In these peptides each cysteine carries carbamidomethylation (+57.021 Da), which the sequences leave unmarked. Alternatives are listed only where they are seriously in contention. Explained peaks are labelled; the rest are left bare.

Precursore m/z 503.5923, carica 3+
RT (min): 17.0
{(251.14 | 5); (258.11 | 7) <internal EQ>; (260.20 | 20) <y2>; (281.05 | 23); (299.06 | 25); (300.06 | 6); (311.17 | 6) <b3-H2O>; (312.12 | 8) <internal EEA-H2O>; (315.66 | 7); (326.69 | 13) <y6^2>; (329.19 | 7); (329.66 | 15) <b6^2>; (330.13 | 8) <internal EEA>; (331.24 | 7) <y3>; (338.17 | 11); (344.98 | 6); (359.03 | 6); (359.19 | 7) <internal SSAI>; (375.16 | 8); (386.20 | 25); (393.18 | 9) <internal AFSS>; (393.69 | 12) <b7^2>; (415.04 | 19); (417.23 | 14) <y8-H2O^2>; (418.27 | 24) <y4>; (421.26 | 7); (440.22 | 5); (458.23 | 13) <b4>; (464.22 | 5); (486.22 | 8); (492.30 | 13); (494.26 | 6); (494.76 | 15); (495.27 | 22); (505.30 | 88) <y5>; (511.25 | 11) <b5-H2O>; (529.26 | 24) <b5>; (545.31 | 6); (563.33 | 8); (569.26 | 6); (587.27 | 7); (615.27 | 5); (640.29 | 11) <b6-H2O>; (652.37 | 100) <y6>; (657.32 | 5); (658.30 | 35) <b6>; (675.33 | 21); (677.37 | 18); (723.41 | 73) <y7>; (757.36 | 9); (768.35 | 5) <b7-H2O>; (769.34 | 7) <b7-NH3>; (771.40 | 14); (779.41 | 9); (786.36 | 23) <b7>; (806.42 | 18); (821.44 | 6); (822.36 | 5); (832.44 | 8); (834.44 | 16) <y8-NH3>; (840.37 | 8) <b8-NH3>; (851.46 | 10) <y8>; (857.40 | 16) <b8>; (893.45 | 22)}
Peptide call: AKEEAEQAFSSAIK - confident, 99%
Mods: none | Elemental formula: C65H105N17O24 | Matched intensity: 60% | Backbone bonds with an ion: 9 of 13 | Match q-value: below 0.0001 | Taxon: Myxococcus xanthus | Residues whose order the peaks leave open: A1-E4, I13-K14

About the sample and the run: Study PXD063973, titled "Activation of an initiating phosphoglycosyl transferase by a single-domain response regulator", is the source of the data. The sample is from Myxococcus xanthus DK 1622. The sample: strain: DK1622 background; material: cells. The proteins were cleaved with trypsin. Instrument: Orbitrap Exploris 480 (fragmentation by HCD).